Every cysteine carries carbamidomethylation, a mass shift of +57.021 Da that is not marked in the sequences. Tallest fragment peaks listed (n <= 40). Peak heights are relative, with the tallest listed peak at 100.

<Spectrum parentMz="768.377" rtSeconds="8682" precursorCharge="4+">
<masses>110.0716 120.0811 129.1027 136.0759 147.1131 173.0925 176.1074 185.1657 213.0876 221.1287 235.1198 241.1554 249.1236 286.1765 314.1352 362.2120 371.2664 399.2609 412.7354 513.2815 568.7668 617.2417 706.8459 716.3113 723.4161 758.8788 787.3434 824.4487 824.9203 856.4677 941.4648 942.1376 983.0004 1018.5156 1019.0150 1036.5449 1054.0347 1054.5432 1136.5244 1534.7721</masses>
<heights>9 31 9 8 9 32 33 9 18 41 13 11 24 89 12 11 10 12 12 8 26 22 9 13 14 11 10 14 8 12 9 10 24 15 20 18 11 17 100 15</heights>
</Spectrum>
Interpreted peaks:
* 110.0716 = Imm-H
* 120.0811 = Imm-F
* 129.1027 = y1-H2O
* 136.0759 = Imm-Y
* 147.1131 = y1
* 221.1287 = a2
* 249.1236 = b2
* 314.1352 = int(TPD)
* 362.2120 = y6²⁺
* 412.7354 = y7²⁺
* 513.2815 = y4
* 617.2417 = int(PDTTSD)
* 723.4161 = y6
* 758.8788 = y13-H2O²⁺
* 941.4648 = y26³⁺
* 983.0004 = y17²⁺
* 1018.5156 = y18²⁺
* 1019.0150 = y18²⁺+i
* 1036.5449 = y9
* 1054.0347 = y19²⁺
* 1054.5432 = y19²⁺+i
* 1534.7721 = y13
Match: FTPDTTSDVAAGM(ox)LIPHTYPDTPIHTQK (confidence 0.90)
Mods: oxidation on M13
Chemical formula: C136H208N34O45S
Calculated monoisotopic mass: 3069.4754 Da
Intensity explained: 45%
Species: Homo sapiens
Measured neutral mass: 3069.479 Da
Residues the ladder does not order: F1-T2, P3-V9, G12-I15, P16-Y19, P20-D21, P23-I24, H25-Q27

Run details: This one is from Homo sapiens. Conditions of this sample: method: Q Exactive, LC-MS/MS. Peptides were produced with trypsin as the protease. The fragmentation method was HCD.